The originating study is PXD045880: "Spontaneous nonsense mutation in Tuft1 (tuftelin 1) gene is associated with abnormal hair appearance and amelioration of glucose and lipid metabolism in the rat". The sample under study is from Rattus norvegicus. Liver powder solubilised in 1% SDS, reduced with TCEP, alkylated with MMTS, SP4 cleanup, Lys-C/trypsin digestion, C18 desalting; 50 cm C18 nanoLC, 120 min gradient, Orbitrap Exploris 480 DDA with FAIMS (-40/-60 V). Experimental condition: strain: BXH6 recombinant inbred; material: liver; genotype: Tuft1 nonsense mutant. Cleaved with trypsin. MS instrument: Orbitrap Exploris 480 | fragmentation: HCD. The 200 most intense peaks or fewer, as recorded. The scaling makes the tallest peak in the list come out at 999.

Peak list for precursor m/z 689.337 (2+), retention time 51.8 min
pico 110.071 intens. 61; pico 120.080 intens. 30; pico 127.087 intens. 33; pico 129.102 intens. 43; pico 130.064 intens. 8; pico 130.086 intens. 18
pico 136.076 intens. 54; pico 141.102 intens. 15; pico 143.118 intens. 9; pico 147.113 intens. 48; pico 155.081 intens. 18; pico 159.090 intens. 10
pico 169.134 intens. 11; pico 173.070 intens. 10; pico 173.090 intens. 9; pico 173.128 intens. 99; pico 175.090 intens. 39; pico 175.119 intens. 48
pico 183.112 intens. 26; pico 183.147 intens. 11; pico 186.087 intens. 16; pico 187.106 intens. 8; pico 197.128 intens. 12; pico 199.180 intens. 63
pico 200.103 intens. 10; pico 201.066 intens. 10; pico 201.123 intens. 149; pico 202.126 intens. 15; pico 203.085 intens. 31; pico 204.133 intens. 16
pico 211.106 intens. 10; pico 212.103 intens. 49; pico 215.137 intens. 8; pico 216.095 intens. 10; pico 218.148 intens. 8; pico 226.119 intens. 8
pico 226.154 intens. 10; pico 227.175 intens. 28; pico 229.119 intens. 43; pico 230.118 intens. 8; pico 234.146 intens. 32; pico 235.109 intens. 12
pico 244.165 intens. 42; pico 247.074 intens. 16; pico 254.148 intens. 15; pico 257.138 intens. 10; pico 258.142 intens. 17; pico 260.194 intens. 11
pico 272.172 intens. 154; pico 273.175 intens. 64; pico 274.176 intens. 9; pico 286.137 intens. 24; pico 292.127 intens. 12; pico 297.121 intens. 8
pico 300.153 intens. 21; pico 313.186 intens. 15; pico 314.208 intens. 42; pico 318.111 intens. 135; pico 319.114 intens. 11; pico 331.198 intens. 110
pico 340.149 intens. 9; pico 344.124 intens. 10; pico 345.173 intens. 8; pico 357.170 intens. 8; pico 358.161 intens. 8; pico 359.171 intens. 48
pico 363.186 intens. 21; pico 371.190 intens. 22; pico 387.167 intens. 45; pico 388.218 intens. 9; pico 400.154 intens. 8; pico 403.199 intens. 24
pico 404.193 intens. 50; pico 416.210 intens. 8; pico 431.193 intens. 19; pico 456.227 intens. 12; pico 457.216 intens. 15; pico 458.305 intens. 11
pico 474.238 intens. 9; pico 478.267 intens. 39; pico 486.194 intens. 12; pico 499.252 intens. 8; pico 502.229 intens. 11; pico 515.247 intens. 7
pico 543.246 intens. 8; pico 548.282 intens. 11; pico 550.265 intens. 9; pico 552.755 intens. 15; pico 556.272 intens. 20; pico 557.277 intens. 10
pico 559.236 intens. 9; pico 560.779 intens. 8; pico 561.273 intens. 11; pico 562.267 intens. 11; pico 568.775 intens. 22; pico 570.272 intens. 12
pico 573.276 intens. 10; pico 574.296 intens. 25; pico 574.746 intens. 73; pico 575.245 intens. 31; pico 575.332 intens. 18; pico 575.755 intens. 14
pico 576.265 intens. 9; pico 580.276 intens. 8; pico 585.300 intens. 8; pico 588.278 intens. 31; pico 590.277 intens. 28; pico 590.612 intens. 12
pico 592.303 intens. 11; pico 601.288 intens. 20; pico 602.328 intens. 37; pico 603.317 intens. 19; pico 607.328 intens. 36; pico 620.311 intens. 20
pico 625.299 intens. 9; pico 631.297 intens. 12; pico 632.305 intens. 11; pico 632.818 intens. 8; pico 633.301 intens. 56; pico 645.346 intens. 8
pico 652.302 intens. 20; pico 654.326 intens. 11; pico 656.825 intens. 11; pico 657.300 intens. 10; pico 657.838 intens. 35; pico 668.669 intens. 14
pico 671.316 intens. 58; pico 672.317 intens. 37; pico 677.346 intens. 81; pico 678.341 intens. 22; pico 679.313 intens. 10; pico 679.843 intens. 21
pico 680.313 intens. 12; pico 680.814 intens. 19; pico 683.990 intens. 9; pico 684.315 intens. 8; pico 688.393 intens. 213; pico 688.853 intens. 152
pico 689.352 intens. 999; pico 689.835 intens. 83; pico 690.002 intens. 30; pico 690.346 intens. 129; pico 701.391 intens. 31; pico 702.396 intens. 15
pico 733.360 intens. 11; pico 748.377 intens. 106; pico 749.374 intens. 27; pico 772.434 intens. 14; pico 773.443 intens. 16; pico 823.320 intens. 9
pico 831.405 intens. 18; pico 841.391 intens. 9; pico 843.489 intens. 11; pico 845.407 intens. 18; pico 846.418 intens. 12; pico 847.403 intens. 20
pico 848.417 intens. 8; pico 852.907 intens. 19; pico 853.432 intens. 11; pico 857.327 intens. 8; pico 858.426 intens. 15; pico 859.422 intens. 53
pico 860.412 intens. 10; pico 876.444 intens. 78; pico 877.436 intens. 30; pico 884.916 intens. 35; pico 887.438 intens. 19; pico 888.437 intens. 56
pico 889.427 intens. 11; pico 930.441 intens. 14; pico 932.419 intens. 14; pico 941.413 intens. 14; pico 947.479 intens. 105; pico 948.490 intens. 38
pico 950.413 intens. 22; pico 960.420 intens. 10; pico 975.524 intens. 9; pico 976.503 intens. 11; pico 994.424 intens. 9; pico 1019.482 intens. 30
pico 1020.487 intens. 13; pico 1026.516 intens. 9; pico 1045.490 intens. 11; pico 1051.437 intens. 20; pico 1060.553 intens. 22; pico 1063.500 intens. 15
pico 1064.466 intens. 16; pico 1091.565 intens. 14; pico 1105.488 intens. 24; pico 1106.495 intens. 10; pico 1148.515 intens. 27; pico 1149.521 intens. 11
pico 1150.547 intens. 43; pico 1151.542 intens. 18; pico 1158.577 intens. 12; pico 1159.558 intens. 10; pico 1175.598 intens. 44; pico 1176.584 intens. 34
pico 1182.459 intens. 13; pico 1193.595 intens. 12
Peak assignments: 147.113: y1 +K | 234.146: y2 +S | 363.186: y3 +E | 677.346: y7 | 748.377: y8 +A | 876.444: y9 +Q | 947.479: y10 +A | 474.238: y10^2 | 1060.553: y11 +L | 1175.598: y12 +D | 203.085: b2 +AM | 318.111: b3 +D | 431.193: b4 +L | 502.229: b5 +A | 129.102: y1-18 | 130.086: y1-17 | 345.173: y3-18 | 858.426: y9-18 | 859.422: y9-17 | 930.441: y10-17 | 1158.577: y12-17 | 175.090: a2 | 403.199: a4 | 680.814: precursor-17^2 | 216.095: internal-AGS | 300.153: internal-DLA | 313.186: internal-LAQ | 319.114: b3 iso1 | 749.374: y8 iso1 | 948.490: y10 iso1
ID: AMDLAQAGSAVESK
ID confidence: confident
Calculated monoisotopic mass: 1376.6606 Da
Bonds covered: 9 of 13
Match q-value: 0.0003
Observed mass: 1376.659 Da